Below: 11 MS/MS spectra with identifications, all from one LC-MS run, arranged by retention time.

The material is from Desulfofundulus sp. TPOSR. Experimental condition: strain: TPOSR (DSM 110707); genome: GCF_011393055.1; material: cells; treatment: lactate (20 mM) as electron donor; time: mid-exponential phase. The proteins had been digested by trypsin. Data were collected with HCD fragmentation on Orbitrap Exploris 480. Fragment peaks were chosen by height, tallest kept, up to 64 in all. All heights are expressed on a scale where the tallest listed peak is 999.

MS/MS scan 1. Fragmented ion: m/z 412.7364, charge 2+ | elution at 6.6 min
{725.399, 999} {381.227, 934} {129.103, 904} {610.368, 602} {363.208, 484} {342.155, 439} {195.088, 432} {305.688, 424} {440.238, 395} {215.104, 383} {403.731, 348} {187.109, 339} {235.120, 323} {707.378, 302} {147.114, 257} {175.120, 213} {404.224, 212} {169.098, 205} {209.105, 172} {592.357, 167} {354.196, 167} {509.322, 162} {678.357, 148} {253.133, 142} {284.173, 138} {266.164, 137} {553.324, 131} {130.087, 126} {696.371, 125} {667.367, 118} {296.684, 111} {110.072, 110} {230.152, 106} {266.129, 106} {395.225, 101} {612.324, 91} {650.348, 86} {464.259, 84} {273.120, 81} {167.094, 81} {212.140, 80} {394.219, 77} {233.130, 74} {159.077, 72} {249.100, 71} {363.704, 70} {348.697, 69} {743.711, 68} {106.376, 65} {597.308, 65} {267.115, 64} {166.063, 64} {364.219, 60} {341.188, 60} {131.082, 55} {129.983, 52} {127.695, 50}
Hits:
1) VDTKPHK | secure, 99%
Fragment ions: 725.40 y6, 381.23 y3, 129.10 y1-H2O, 610.37 y5, 305.69 y5^2, 215.10 b2, 403.73 parent-H2O^2, 187.11 a2, 235.12 internal PH, 147.11 y1, 404.22 parent-NH3^2, 592.36 y5-H2O, 354.20 y6-H2O^2, 509.32 y4, 678.36 b6, 284.17 y2, 266.16 y2-H2O, 130.09 y1-NH3, 296.68 y5-H2O^2, 110.07 immonium H, 230.15 internal TK, 212.14 internal TK-H2O

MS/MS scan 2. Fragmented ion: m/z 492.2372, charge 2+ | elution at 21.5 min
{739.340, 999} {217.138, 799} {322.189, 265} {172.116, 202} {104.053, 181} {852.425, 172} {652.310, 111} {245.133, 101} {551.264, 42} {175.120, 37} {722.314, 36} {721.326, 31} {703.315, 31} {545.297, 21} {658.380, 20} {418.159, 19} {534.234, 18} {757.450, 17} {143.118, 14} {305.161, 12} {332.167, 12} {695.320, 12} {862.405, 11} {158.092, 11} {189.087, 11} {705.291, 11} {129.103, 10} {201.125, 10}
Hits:
1) MISTNDFR | secure, 99%
Fragment ions: 739.34 y6, 217.14 a2, 322.19 y2, 104.05 immonium M, 852.43 y7, 652.31 y5, 245.13 b2, 551.26 y4, 175.12 y1, 722.31 y6-NH3, 721.33 y6-H2O, 418.16 internal STND, 534.23 y4-NH3, 305.16 y2-NH3, 332.17 b3, 158.09 y1-NH3, 189.09 internal ST, 201.13 internal IS

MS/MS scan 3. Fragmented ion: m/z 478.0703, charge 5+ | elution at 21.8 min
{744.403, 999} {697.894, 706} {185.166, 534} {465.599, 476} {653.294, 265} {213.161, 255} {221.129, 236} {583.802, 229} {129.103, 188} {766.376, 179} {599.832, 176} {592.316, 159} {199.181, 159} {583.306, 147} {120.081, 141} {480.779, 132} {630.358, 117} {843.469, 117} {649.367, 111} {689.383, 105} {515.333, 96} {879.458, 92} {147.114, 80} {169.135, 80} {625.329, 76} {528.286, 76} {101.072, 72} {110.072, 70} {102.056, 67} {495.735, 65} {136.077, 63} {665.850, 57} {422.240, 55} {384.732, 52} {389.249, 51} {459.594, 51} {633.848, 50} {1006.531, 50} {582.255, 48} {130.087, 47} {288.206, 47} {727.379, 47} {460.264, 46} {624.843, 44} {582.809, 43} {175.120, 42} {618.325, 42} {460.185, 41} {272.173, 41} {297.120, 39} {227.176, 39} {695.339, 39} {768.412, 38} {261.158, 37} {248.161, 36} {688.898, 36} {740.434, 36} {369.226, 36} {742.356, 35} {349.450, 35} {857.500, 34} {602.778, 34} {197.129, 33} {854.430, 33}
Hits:
1) LITHEVDALPVVRPVEGGDKNK | probable, 90%
Fragment ions: 697.89 y13^2, 465.60 y13^3, 129.10 y1-H2O, 599.83 y11^2, 199.18 a2, 649.37 y12^2, 689.38 y13-NH3^2, 879.46 b8, 147.11 y1, 110.07 immonium H, 102.06 immonium E, 389.25 y3, 130.09 y1-NH3, 618.33 y6, 227.18 b2, 261.16 y2, 688.90 y13-H2O^2

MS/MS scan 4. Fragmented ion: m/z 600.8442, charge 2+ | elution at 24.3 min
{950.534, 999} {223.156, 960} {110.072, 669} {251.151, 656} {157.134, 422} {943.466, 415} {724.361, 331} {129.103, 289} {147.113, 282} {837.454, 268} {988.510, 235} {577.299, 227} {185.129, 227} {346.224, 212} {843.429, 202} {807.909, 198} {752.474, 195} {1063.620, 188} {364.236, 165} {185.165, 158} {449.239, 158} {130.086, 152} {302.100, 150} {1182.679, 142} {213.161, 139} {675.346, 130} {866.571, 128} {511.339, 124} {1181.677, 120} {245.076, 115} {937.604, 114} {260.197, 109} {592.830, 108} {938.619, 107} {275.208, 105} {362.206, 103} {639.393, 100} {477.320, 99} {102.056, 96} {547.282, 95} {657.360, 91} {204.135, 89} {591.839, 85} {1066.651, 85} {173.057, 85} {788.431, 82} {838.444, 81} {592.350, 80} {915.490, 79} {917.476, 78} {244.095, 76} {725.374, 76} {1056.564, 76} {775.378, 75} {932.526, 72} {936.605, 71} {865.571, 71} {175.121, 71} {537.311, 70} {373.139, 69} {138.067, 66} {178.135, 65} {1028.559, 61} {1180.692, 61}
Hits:
1) HILLFGASGTGK | secure, 99%
Fragment ions: 950.53 y10, 223.16 a2, 110.07 immonium H, 251.15 b2, 724.36 y8, 129.10 y1-H2O, 147.11 y1, 837.45 y9, 577.30 y7, 346.22 b3-H2O, 1063.62 y11, 364.24 b3, 449.24 y5, 130.09 y1-NH3, 362.21 y4, 477.32 b4, 204.14 y2, 591.84 parent-H2O^2, 932.53 y10-H2O
Further peaks fit a co-eluting peptide: IAGDEMDEAIIQHVKK/3 at m/z 599.65, with 185.13 b2, 275.21 y2, 511.34 y4, 639.39 y5, 865.57 y7, 936.61 y8

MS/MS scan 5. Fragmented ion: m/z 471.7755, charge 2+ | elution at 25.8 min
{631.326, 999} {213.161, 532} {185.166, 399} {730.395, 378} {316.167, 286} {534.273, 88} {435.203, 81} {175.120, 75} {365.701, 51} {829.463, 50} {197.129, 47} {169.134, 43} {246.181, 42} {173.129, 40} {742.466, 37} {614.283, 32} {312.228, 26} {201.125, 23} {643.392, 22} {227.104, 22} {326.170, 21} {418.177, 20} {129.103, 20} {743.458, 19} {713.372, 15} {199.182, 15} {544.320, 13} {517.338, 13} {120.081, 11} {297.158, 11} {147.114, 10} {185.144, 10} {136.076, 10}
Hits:
1) LVVPVMER | probable, 90%
Fragment ions: 631.33 y5, 213.16 b2, 185.17 a2, 730.40 y6, 316.17 y5^2, 534.27 y4, 435.20 y3, 175.12 y1, 365.70 y6^2, 829.46 y7, 197.13 internal VP, 169.13 internal VP-CO, 312.23 b3, 418.18 y3-NH3, 713.37 y6-NH3

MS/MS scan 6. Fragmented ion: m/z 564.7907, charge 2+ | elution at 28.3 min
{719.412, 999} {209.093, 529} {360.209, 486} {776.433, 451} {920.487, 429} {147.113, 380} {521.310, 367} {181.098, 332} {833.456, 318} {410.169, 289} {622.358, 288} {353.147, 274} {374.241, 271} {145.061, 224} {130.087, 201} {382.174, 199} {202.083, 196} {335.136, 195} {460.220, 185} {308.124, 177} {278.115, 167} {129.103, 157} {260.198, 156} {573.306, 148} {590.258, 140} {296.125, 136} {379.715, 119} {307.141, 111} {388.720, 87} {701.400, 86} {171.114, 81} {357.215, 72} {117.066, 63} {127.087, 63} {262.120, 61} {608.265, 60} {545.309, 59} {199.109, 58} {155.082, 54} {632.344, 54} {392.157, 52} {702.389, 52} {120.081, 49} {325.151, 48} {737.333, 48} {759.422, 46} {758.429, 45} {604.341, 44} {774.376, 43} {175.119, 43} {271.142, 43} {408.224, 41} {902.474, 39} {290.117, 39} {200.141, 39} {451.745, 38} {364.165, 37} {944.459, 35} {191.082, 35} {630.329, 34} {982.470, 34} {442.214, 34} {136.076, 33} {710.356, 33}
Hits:
1) [Gln->pyro-Glu]-QPSGGPTFNIK | secure, 99%
Fragment ions: 719.41 y6, 209.09 b2, 360.21 y6^2, 776.43 y7, 920.49 y9, 147.11 y1, 521.31 y4, 181.10 a2, 833.46 y8, 410.17 b5, 622.36 y5, 353.15 b4, 374.24 y3, 145.06 internal SG, 130.09 y1-NH3, 382.17 a5, 202.08 internal SGG, 335.14 b4-H2O, 460.22 internal PTFN, 278.12 b3-H2O, 129.10 y1-H2O, 260.20 y2, 573.31 internal PTFNI, 590.26 b7-H2O, 296.13 b3, 379.72 y7-H2O^2, 388.72 y7^2, 701.40 y6-H2O, 171.11 internal PT-CO, 357.22 y3-NH3, 117.07 internal SG-CO, 127.09 internal GP-CO, 262.12 internal FN, 608.27 b7, 199.11 internal PT, 155.08 internal GP, 392.16 b5-H2O, 702.39 y6-NH3, 120.08 immonium F, 325.15 a4, 737.33 b8-H2O, 758.43 y7-H2O, 408.22 y8-H2O^2, 902.47 y9-H2O, 451.75 y9-H2O^2, 191.08 b2-H2O, 982.47 b10

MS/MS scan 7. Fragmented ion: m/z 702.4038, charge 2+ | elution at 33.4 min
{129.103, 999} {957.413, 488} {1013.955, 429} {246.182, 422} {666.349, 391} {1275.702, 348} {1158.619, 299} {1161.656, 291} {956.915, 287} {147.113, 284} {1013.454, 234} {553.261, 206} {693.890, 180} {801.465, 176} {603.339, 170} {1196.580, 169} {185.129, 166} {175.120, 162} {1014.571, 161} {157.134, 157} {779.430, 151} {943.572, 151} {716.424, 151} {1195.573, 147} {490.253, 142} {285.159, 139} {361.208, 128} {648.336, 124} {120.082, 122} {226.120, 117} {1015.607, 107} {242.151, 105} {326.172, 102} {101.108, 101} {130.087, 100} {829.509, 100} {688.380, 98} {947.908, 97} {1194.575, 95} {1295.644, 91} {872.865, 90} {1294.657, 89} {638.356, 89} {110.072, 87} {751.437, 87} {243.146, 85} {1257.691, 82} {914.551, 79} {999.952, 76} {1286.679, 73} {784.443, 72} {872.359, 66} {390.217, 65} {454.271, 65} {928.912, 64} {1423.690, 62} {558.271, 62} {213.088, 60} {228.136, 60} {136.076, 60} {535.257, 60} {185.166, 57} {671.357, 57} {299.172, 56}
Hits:
1) KNFANLLLEDVK | secure, 99%
Fragment ions: 129.10 y1-H2O, 246.18 y2, 1275.70 y11, 1158.62 b10, 1161.66 y10, 147.11 y1, 693.89 parent-NH3^2, 801.47 b7, 603.34 y5, 716.42 y6, 490.25 y4, 361.21 y3, 120.08 immonium F, 226.12 b2-NH3, 101.11 a1, 130.09 y1-NH3, 829.51 y7, 688.38 b6, 638.36 y11^2, 243.15 b2, 1257.69 b11, 914.55 b8, 784.44 b7-NH3, 390.22 b3, 558.27 b5-NH3, 671.36 b6-NH3, 299.17 internal ANL

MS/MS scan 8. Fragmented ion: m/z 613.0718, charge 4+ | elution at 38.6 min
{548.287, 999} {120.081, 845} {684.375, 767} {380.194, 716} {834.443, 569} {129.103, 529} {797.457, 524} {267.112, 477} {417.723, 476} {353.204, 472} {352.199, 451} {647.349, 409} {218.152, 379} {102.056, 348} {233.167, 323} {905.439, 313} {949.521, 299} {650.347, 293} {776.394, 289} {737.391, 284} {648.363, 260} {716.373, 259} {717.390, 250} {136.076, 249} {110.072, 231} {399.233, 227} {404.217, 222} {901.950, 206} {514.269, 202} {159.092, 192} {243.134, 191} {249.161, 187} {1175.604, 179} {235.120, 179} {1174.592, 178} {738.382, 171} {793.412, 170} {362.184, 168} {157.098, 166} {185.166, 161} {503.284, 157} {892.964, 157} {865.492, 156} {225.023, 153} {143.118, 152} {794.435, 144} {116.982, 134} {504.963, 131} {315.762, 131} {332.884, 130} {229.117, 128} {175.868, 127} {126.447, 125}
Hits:
1) HEIPAVEELEKGPWPSFVADAK | probable, 90%
Fragment ions: 548.29 b5, 120.08 immonium F, 380.19 b3, 834.44 y8, 129.10 y1-H2O, 267.11 b2, 417.72 y8^2, 352.20 a3, 647.35 b6, 218.15 y2, 102.06 immonium E, 905.44 b8, 650.35 y6, 776.39 b7, 737.39 y7, 716.37 y13^2, 110.07 immonium H, 404.22 y4, 901.95 y16^2, 159.09 immonium W, 243.13 internal EI, 1175.60 y11 isotope, 1174.59 y11, 362.18 b3-H2O, 503.28 y5, 892.96 y16-H2O^2, 229.12 internal VE

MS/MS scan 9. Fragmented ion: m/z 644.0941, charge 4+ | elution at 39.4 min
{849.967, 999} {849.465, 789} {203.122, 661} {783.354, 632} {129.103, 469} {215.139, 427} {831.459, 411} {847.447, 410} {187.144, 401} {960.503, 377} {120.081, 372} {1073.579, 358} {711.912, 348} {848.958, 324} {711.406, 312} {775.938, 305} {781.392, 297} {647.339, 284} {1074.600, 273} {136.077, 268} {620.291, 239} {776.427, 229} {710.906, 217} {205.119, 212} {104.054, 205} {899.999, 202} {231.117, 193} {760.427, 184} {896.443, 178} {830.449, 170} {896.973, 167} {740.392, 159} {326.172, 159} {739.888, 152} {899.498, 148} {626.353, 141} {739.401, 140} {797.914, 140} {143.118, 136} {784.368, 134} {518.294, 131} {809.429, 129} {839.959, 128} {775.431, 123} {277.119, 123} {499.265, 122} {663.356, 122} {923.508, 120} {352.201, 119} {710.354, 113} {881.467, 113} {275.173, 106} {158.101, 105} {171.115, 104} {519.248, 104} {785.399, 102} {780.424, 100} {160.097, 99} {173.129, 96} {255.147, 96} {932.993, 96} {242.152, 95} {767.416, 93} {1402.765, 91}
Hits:
1) FKSEFAAVVDRVQVTIYTDEQK | probable, 90%
Fragment ions: 783.35 y6, 129.10 y1-H2O, 847.45 y14^2, 120.08 immonium F, 781.39 b7, 136.08 immonium Y, 620.29 y5, 896.44 y7, 830.45 b15-H2O^2, 896.97 y15^2, 740.39 y12^2, 739.40 b13^2, 797.91 y13^2, 809.43 y21^3, 499.27 internal DRVQ, 923.51 y16-H2O^2, 710.35 b6, 275.17 y2, 519.25 y4, 780.42 b14-NH3^2, 242.15 internal AAV
Further peaks fit a co-eluting peptide: TLLEALEITER/2 at m/z 644.37, with 215.14 b2, 518.29 y4, 647.34 y5, 760.43 y6, 831.46 y7, 960.50 y8

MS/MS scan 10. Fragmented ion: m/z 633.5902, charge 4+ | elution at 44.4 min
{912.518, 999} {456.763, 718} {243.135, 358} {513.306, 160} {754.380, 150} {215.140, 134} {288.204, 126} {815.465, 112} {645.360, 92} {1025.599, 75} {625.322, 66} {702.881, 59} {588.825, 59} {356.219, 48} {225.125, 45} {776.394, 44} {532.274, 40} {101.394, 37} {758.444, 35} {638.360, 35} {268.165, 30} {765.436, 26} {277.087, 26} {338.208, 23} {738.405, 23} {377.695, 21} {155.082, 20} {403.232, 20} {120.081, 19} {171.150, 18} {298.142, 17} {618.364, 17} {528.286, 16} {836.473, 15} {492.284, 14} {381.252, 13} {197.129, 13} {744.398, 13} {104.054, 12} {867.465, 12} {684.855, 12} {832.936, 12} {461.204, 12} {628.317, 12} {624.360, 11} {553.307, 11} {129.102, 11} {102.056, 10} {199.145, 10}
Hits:
1) HIGKQALLDEAVEM[Oxidation]LIPEAYFK | probable, 90%
Fragment ions: 754.38 y6, 702.88 b13^2, 588.83 b11^2, 776.39 b14^2, 638.36 b12^2, 377.70 y6^2, 120.08 immonium F, 528.29 y4, 104.05 immonium M, 867.47 y7, 832.94 b15^2, 553.31 b10^2, 129.10 y1-H2O, 102.06 immonium E
Further peaks fit a co-eluting peptide: ELLPGLLEDLR/2 at m/z 634.37, with 243.14 b2, 288.20 y2, 356.22 b3, 403.23 y3, 532.27 y4, 645.36 y5, 758.44 y6, 815.47 y7, 912.52 y8, 1025.60 y9

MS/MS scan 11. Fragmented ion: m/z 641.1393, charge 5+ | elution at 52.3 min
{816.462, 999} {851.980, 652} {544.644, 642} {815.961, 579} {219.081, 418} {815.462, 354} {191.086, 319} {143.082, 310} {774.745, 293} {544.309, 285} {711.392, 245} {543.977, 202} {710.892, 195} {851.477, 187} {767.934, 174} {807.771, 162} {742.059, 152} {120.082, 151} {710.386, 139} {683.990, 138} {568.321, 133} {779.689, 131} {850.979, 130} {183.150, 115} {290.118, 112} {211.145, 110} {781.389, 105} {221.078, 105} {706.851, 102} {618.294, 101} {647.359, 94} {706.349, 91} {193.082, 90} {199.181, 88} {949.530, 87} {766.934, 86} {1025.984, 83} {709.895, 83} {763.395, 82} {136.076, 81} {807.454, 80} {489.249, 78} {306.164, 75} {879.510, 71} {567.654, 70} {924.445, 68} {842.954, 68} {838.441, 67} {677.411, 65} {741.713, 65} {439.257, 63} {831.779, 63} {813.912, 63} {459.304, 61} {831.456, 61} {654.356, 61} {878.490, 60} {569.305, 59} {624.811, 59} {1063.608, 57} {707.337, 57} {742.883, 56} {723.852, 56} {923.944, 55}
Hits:
1) FKSEFAAVVDRVQVTIYTDEQKVLEMR | probable, 90%
Fragment ions: 774.75 y19^3, 807.77 y20^3, 120.08 immonium F, 781.39 b7, 706.85 y11^2 isotope, 647.36 y5, 706.35 y11^2, 136.08 immonium Y, 306.16 y2, 741.71 y18^3, 831.46 y21^3, 624.81 y10^2